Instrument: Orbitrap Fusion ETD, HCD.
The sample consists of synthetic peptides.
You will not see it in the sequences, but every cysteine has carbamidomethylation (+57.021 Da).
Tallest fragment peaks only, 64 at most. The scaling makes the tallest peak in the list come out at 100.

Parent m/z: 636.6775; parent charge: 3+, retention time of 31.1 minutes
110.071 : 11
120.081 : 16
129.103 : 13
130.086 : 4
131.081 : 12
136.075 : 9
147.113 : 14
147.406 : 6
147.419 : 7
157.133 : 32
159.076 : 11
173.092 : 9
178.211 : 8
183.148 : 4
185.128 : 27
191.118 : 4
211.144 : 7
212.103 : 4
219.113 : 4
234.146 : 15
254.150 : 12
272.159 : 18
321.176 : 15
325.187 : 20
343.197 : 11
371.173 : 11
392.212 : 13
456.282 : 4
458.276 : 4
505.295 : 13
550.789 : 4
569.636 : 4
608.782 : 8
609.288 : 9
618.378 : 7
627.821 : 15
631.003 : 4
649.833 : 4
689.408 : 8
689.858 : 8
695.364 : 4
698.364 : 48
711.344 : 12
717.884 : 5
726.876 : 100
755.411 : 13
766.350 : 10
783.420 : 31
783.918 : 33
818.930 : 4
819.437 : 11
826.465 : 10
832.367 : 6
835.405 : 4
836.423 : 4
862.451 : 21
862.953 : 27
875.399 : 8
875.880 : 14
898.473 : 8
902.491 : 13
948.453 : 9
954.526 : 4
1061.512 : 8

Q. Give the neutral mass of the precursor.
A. Take the m/z, subtract 1.00728, multiply what remains by 3, and you get 1907.011 Da.

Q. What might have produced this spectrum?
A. LASALGPSQEQHAILASSK
Assignment confidence: 99%

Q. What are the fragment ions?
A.
110.071  immonium H
129.103  y1-H2O
130.086  y1-NH3
131.081  int(AS-CO)
147.113  y1
157.133  a2
159.076  int(AS)
185.128  b2
234.146  y2
254.150  b3-H2O
272.159  b3
321.176  y3
325.187  b4-H2O
343.197  b4
392.212  y4
456.282  b5
505.295  y5
618.378  y6
631.003  prec-NH3+++
649.833  y12++
689.408  y7
689.858  y13-NH3++
698.364  y13++
717.884  y14-H2O++
726.876  y14++
783.420  y15++
783.918  y15++ M+1
818.930  y16++
826.465  y8
862.451  y17++
862.953  y17++ M+1

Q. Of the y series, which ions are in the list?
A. y1, y2, y3, y4, y5, y6, y7, y8, y12, y13, y14, y15, y16 and y17.